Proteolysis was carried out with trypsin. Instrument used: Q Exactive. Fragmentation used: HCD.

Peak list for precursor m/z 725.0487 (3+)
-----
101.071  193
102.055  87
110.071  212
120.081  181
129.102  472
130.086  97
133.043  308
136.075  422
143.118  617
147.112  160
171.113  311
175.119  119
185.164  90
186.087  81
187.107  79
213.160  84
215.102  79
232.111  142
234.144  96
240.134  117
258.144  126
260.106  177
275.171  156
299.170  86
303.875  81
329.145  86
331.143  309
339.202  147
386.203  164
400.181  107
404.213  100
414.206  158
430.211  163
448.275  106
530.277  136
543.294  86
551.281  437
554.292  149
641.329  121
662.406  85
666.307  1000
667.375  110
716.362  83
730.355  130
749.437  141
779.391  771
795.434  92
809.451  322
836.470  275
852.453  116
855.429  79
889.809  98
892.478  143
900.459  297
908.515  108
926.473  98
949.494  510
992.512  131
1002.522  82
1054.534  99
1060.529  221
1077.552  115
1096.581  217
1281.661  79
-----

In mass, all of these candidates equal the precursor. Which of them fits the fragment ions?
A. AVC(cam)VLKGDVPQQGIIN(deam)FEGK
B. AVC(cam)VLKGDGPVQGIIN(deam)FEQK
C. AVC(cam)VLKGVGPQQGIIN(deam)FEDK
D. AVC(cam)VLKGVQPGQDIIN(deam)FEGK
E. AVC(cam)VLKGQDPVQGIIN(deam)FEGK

B

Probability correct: 99%
Labelled peaks:
- 101.071: immonium Q
- 102.055: immonium E
- 120.081: immonium F
- 129.102: y1-H2O
- 130.086: y1-NH3
- 133.043: immonium C(cam)
- 143.118: a2
- 147.112: y1
- 171.113: b2
- 185.164: internal VL-CO
- 186.087: internal QG
- 213.160: internal VL
- 232.111: internal VC(cam)-CO
- 258.144: y2-NH3
- 260.106: internal VC(cam)
- 275.171: y2
- 299.170: internal QGI
- 331.143: b3
- 386.203: y3-H2O
- 404.213: y3
- 430.211: b4
- 530.277: y9-H2O 2+
- 543.294: b5
- 551.281: y4
- 641.329: b13 2+
- 666.307: y5
- 779.391: y6
- 892.478: y7
- 900.459: b9
- 949.494: y8
- 1060.529: y9-NH3
- 1077.552: y9
- 1096.581: b11
- 1281.661: b13